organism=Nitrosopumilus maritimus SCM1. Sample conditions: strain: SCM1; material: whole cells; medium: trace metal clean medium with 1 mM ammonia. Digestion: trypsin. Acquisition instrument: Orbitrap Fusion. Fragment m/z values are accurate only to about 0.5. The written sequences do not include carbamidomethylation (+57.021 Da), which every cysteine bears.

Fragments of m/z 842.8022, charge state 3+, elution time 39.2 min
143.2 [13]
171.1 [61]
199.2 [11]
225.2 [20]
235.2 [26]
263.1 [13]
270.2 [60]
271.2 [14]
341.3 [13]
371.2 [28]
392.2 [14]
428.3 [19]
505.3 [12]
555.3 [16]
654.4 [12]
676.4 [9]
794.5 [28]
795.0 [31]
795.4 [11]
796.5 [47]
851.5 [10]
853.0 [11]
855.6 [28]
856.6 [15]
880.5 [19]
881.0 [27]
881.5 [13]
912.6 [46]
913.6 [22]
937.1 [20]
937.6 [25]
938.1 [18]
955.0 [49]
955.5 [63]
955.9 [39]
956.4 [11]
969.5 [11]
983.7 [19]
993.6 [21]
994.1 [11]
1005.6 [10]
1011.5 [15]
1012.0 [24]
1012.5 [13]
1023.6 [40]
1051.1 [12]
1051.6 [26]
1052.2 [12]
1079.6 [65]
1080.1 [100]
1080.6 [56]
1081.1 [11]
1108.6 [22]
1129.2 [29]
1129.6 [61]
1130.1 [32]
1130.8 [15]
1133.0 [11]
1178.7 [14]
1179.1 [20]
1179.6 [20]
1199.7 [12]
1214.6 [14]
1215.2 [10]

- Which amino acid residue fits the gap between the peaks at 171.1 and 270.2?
  The gap amounts to 99.1; the matching residue is valine (V) at residue mass 99.1.

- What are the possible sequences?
  VAVVGDIIGDPYKDTAGPALNTVIK
Probability: 99%

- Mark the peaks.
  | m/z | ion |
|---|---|
| 143.2 | a2 |
| 171.1 | b2 |
| 270.2 | b3 |
| 341.3 | y3-H2O or a4 |
| 428.3 | y8²⁺ |
| 654.4 | b7 |
| 794.5 | y15²⁺ |
| 855.6 | y8 |
| 856.6 | y8 iso1 |
| 880.5 | y17²⁺ |
| 912.6 | y9 |
| 913.6 | y9 iso1 |
| 937.1 | y18²⁺ |
| 983.7 | y10 |
| 993.6 | y19²⁺ |
| 1051.1 | y20²⁺ |
| 1079.6 | y21²⁺ |
| 1129.2 | y22²⁺ |
| 1178.7 | y23²⁺ |
| 1199.7 | y12 or b12 |
| 1214.6 | y24²⁺ |

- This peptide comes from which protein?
  K(+)-insensitive pyrophosphate-energized proton pump (hppA, A9A1E8), residues 636 to 660.

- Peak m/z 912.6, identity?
  The ion at m/z 912.6 is y9, corresponding to the last 9 residues (GPALNTVIK), charge 1+.

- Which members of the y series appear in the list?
  y8, y9, y10, y15, y17, y18, y19, y20, y21, y22, y23 and y24.

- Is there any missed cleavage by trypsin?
  1, located after K13.